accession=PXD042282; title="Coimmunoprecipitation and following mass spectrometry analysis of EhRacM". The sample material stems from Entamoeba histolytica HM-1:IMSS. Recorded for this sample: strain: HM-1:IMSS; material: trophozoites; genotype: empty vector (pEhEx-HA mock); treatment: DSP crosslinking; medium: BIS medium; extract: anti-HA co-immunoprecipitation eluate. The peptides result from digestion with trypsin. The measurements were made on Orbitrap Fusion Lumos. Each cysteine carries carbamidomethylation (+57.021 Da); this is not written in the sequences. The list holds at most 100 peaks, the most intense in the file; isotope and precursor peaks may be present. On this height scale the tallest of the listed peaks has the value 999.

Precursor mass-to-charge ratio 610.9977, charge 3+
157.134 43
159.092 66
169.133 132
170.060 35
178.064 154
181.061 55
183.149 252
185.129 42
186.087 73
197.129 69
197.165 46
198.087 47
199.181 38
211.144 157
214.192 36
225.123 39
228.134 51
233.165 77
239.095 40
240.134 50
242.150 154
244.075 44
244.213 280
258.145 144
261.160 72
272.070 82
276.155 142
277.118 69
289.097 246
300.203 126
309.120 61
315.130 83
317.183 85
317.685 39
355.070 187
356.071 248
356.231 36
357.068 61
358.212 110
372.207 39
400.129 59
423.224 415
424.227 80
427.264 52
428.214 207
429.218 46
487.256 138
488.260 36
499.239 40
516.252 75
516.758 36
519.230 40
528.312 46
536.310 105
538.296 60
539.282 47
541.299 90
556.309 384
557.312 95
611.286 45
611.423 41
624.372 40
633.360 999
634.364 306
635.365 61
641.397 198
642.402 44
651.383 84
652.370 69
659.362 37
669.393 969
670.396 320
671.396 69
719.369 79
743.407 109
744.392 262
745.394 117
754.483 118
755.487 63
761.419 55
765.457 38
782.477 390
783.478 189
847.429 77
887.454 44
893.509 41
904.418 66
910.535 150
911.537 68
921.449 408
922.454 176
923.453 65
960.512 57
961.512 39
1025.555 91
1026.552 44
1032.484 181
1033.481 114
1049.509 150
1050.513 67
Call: KINAELLQCQPIFEK
Estimated confidence: 99%
Alternative assignments: n/a
Monoisotopic mass: 1829.9710 Da | Intensity explained: 78% | Cleavages seen: 11 of 14 | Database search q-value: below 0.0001 | Protein: 60S ribosomal protein L18a (EHI_035600, C4LXZ0) | Protein's organism: Entamoeba histolytica | Residues whose order the peaks leave open: K1-N3, E14-K15
Ion assignments: y2 (276.155) | y3 (423.224) | y4 (536.310) | y5 (633.360) | y5^2+ (317.183) | y6 (761.419) | y7 (921.449) | y8 (1049.509) | b3 (356.231) | b4 (427.264) | b5 (556.309) | b6 (669.393) | b7 (782.477) | b8 (910.535) | y2-18 (258.145) | y6-18 (743.407) | y6-17 (744.392) | y6-18^2+ (372.207) | y7-17 (904.418) | y8-17 (1032.484) | y8-18^2+ (516.252) | b5-18 (538.296) | b5-17 (539.282) | b6-18 (651.383) | b6-17 (652.370) | b7-17 (765.457) | b8-17 (893.509) | a2 (214.192) | a5 (528.312) | a6 (641.397) | a7 (754.483) | internal PI-28 (183.149) | internal NA (186.087) | internal PI (211.144) | internal IN (228.134) | internal IF-28 (233.165) | internal LQ (242.150) | internal IF (261.160) | internal FE (277.118) | internal QC (289.097) | internal NAE (315.130) | internal PIF (358.212) | internal INAE (428.214) | internal PIFE (487.256) | y5^2+ M+1 (317.685) | y3 M+1 (424.227) | internal INAE M+1 (429.218) | internal PIFE M+1 (488.260) | y8-18^2+ M+1 (516.758) | b5 M+1 (557.312) | y5 M+1 (634.364) | y5 M+2 (635.365) | a6 M+1 (642.402) | b6 M+1 (670.396) | b6 M+2 (671.396) | y6-17 M+1 (745.394) | a7 M+1 (755.487) | b7 M+1 (783.478) | b8 M+1 (911.537) | y7 M+1 (922.454) | y7 M+2 (923.453) | y8-17 M+1 (1033.481) | y8 M+1 (1050.513)